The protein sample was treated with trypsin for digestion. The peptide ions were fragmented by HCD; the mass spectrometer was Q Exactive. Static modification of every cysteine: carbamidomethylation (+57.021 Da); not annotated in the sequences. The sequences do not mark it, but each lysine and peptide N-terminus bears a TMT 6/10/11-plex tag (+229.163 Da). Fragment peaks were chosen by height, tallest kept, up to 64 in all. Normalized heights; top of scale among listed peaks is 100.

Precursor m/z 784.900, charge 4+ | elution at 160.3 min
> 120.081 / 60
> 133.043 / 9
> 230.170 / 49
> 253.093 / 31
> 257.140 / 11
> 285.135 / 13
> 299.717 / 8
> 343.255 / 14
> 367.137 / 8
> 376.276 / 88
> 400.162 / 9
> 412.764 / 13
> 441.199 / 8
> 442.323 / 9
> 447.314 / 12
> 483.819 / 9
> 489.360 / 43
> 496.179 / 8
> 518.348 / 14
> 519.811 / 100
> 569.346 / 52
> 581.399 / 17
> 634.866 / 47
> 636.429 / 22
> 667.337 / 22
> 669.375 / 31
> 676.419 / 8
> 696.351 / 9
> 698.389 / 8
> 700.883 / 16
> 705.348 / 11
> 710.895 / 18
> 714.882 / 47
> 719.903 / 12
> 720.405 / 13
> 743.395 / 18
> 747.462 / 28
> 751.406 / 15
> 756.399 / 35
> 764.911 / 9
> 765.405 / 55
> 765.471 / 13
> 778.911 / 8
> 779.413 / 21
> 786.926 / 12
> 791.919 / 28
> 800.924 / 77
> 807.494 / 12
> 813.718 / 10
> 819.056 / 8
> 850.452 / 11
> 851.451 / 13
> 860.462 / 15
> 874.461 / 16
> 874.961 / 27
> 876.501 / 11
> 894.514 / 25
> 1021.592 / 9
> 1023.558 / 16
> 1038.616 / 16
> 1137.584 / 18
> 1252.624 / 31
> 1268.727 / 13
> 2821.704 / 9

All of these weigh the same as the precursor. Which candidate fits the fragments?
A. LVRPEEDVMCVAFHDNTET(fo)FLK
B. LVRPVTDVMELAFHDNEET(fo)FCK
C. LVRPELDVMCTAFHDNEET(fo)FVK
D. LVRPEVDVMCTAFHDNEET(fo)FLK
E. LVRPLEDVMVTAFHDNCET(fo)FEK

D, i.e. LVRPEVDVMCTAFHDNEET(fo)FLK. Ion types: b and y; matched: 10 for A, 4 for B, 5 for C, 22 for D and 4 for E.

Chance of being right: 90%
Peaks accounted for: 120.08 immonium F; 133.04 immonium C(cam); 230.17 intact tag; 253.09 HD internal; 257.14 FH-CO internal; 285.14 FH internal; 299.72 b3²⁺; 343.26 b1; 367.14 HDN internal; 376.28 y1; 400.16 FHD internal; 412.76 b5²⁺; 441.20 PEVD internal; 442.32 b2; 489.36 y2; 496.18 HDNE internal; 519.81 b7²⁺; 569.35 b8²⁺; 581.40 b3-NH3; 634.87 b9²⁺; 636.43 y3; 667.34 b15³⁺; 705.35 b16³⁺; 714.88 b10²⁺; 747.46 y4-H2O; 756.40 b11-H2O²⁺; 765.41 b11²⁺; 765.47 y4; 791.92 b12-H2O²⁺; 800.92 b12²⁺; 807.49 b5-NH3; 874.46 b13²⁺; 874.96 b13²⁺ iso1; 876.50 y5-H2O; 894.51 y5; 1021.59 b7-NH3; 1023.56 y6; 1038.62 b7; 1252.62 y8; 1268.73 b9